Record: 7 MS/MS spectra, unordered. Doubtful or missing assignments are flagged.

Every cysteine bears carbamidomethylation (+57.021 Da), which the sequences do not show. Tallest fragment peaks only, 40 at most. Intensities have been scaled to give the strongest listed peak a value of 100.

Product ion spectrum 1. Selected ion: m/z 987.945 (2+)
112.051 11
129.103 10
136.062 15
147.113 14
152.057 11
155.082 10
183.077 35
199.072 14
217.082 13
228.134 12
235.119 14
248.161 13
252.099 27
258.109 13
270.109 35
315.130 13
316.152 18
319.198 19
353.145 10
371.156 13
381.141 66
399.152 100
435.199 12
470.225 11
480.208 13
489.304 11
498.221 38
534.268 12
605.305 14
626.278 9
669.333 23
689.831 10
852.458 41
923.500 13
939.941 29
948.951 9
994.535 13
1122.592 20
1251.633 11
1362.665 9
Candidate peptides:
  [+42.0106]-SAS[+79.9663]EVQEGAAAPHEAVATK (prob. 55%)
  [+42.0106]-S[+79.9663]ASEVQEGAAAPHEAVATK (prob. 45%)
Annotation (best match): 129.103 -> y1-H2O | 147.113 -> y1 | 183.077 -> b2-H2O | 228.134 -> int. VQ | 235.119 -> int. PH | 248.161 -> y2 | 258.109 -> int. QE | 270.109 -> b3-H3PO4 | 315.130 -> int. QEG | 319.198 -> y3 | 399.152 -> b4-H3PO4 | 435.199 -> int. APHE | 489.304 -> y5 | 498.221 -> b5-H3PO4 | 534.268 -> int. PHEAV | 605.305 -> int. PHEAVA | 626.278 -> b6-H3PO4 | 852.458 -> y8 | 923.500 -> y9 | 994.535 -> y10 | 1122.592 -> y12 | 1251.633 -> y13 | 1362.665 -> y14-NH3

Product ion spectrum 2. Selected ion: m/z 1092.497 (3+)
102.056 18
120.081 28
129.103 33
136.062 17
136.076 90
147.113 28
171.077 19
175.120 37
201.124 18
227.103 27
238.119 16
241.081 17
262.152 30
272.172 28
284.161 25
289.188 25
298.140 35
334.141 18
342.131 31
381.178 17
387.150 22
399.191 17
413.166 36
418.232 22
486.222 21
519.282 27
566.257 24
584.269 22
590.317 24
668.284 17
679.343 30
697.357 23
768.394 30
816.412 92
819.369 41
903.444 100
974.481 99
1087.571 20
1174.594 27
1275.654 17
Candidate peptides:
  TS[+79.9663]ISSGSIAQASTYSGSTAYTSIASPEATEAAK (prob. 20%)
  TSISSGS[+79.9663]IAQASTYSGSTAYTSIASPEATEAAK (prob. 15%)
  TSISS[+79.9663]GSIAQASTYSGSTAYTSIASPEATEAAK (prob. 10%)
  T[+79.9663]SISSGSIAQASTYSGSTAYTSIASPEATEAAK (prob. 5%)
Annotation (best match): 102.056 -> Imm-E | 129.103 -> y1-H2O | 136.076 -> Imm-Y | 147.113 -> y1 | 171.077 -> b2-H3PO4 | 201.124 -> y2-NH3 | 227.103 -> int. PE | 284.161 -> b3-H3PO4 | 289.188 -> y3 | 298.140 -> int. PEA | 399.191 -> int. PEAT | 418.232 -> y4 | 519.282 -> y5 | 590.317 -> y6 | 816.412 -> y8 | 903.444 -> y9 | 974.481 -> y10 | 1087.571 -> y11 | 1174.594 -> y12 | 1275.654 -> y13

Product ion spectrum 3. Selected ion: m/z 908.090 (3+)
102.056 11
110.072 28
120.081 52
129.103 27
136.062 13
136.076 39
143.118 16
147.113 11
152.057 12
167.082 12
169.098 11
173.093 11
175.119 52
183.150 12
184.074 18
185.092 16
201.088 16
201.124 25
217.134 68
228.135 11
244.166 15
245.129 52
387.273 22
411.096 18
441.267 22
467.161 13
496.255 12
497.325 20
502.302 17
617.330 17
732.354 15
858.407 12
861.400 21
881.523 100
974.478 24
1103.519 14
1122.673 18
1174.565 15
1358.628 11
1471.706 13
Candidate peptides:
  AES[+79.9663]PSDRSPDSEYVGALPSVTPPKR (prob. 35%)
  AESPSDRS[+79.9663]PDSEYVGALPSVTPPKR (prob. 10%)
  AESPS[+79.9663]DRSPDSEYVGALPSVTPPKR (prob. 5%)
Annotation (best match): 102.056 -> Imm-E | 136.076 -> Imm-Y | 173.093 -> a2 | 175.119 -> y1 | 201.088 -> b2 | 228.135 -> int. VGA | 441.267 -> y8++ | 497.325 -> y4 | 881.523 -> y8 | 1122.673 -> y11

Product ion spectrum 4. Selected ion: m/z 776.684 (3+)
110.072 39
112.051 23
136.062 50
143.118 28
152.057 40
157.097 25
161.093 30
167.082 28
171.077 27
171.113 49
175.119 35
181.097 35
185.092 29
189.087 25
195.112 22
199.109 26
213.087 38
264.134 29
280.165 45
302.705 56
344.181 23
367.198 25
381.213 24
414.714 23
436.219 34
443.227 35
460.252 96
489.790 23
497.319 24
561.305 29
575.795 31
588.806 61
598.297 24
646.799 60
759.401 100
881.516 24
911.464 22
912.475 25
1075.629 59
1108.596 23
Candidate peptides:
  TSSGMSPTVTSPPATS[+79.9663]PTTPSTR (prob. 85%)
Annotation: 161.093 -> a2 | 171.077 -> b2-H2O | 175.119 -> y1 | 189.087 -> b2 | 367.198 -> int. PPAT | 414.714 -> y8-H3PO4++ | 443.227 -> y4-NH3 | 460.252 -> y4 | 561.305 -> y5 | 646.799 -> y12++ | 759.401 -> y7

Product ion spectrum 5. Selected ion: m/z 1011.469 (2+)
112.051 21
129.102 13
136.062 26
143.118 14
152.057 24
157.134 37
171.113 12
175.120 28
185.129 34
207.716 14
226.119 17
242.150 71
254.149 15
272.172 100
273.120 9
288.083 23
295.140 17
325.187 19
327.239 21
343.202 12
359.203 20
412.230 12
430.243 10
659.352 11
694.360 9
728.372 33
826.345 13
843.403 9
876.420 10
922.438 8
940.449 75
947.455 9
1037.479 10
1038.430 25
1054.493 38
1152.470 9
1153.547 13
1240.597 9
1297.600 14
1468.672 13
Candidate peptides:
  AIGLTGNGSVNPDS[+79.9663]TQASPR (prob. 90%)
Annotation: 143.118 -> int. IG-CO | 157.134 -> a2 | 171.113 -> int. IG | 175.120 -> y1 | 185.129 -> b2 | 242.150 -> b3 | 272.172 -> y2 | 273.120 -> int. TGN | 359.203 -> y3 | 412.230 -> y4-H2O | 430.243 -> y4 | 659.352 -> y6 | 728.372 -> y7-H3PO4 | 826.345 -> y7 | 843.403 -> y8-H3PO4 | 940.449 -> y9-H3PO4 | 1038.430 -> y9 | 1054.493 -> y10-H3PO4 | 1152.470 -> y10 | 1153.547 -> y11-H3PO4 | 1240.597 -> y12-H3PO4 | 1297.600 -> y13-H3PO4 | 1468.672 -> y15-H3PO4

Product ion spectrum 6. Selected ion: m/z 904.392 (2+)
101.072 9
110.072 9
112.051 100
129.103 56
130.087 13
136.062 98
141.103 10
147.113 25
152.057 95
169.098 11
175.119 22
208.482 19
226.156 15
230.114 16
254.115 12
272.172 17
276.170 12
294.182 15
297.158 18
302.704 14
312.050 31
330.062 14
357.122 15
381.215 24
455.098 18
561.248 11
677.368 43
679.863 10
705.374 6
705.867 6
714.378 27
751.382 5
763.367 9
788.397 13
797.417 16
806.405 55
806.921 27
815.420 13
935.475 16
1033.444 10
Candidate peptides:
  SPS[+79.9663]RQS[+79.9663]TVQPAQSFK (prob. 25%)
  SPS[+79.9663]RQST[+79.9663]VQPAQSFK (prob. 20%)
  S[+79.9663]PSRQS[+79.9663]TVQPAQSFK (prob. 20%)
  S[+79.9663]PSRQST[+79.9663]VQPAQSFK (prob. 15%)
Annotation (best match): 101.072 -> Imm-Q | 129.103 -> y1-H2O | 130.087 -> y1-NH3 | 147.113 -> y1 | 254.115 -> b3-H3PO4 | 276.170 -> y2-H2O | 294.182 -> y2 | 381.215 -> y3 | 677.368 -> y6 | 679.863 -> y12-H3PO4++ | 763.367 -> y13-H3PO4++ | 788.397 -> y7-NH3 | 1033.444 -> b9-H3PO4

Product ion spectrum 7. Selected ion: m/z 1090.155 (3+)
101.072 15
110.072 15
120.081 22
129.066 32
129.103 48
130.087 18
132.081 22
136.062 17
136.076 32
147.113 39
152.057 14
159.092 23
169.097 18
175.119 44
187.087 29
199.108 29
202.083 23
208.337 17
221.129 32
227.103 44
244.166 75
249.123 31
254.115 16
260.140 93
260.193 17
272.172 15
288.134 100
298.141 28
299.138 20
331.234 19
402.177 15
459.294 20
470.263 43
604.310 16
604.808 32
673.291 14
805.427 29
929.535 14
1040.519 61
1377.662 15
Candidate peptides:
  TWNSSTGSNQNTSTTLLSTVSES[+79.9663]PTHPEPK (prob. 25%)
  TWNSSTGSNQNTSTTLLSTVS[+79.9663]ESPTHPEPK (prob. 10%)
  TWNSSTGSNQNTSTTLLS[+79.9663]TVSESPTHPEPK (prob. 10%)
  TWNSSTGSNQNTSTTLLST[+79.9663]VSESPTHPEPK (prob. 5%)
Annotation (best match): 101.072 -> Imm-Q | 110.072 -> Imm-H | 129.103 -> y1-H2O | 130.087 -> y1-NH3 | 147.113 -> y1 | 159.092 -> Imm-W | 244.166 -> y2 | 260.140 -> a2 | 288.134 -> b2 | 402.177 -> b3 | 470.263 -> y4 | 805.427 -> y7 | 1377.662 -> y13-H3PO4

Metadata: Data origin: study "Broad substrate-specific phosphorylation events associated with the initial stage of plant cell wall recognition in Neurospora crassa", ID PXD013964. The biological material was derived from Neurospora crassa. Proteins were digested with trypsin. Spectra from Q Exactive.